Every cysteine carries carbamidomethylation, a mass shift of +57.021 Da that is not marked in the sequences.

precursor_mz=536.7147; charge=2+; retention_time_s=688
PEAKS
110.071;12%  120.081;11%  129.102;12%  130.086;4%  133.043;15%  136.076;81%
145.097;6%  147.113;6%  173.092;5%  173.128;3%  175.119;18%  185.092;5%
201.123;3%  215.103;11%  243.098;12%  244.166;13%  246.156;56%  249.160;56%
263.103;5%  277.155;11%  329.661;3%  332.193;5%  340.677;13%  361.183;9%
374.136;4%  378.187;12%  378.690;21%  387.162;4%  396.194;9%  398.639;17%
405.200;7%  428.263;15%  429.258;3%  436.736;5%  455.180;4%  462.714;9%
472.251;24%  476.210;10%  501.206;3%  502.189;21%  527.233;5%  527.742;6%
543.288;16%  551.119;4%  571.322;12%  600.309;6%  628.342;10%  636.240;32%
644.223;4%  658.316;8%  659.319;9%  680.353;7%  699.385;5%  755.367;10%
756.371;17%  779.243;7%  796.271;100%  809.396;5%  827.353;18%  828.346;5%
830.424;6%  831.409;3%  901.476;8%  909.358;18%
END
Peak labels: y1+ +R = 175.119, y2+ +A = 246.156, y3+ +D = 361.183, y4+ +D = 476.210, y5+ +C = 636.240, y6+ +C = 796.271, y6++ = 398.639, y7+ +L = 909.358, y7++ = 455.180, b2+ +YL = 277.155, y6-NH3+ = 779.243, a2+ = 249.160, int(CCDD) = 551.119, C(cam) immonium = 133.043, Y immonium = 136.076
Top hit: YLCCDDAR
Chance of being right: 99%
Modified residues: only the fixed ones | Precursor error: +3.2 ppm | Observed mass: 1071.415 Da | Residues whose order the peaks leave open: none

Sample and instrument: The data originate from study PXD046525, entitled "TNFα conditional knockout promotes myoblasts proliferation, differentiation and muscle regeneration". The sample is from Mus musculus. The study asks how loss of TNFα in muscle affects myoblast differentiation and which proteins in the TNFα pathway change. Primary myoblasts from floxed control and TNFα conditional knockout mice were differentiated for 2 days, and their nuclear and cytoplasmic proteins were profiled separately. Conditions of this sample: material: primary myoblasts; genotype: floxed control (Tnf flox); time: 2 days differentiation; extract: nuclear protein fraction. Protease used: trypsin. The fragmentation method was HCD, and the measurements were made on Orbitrap Exploris 480.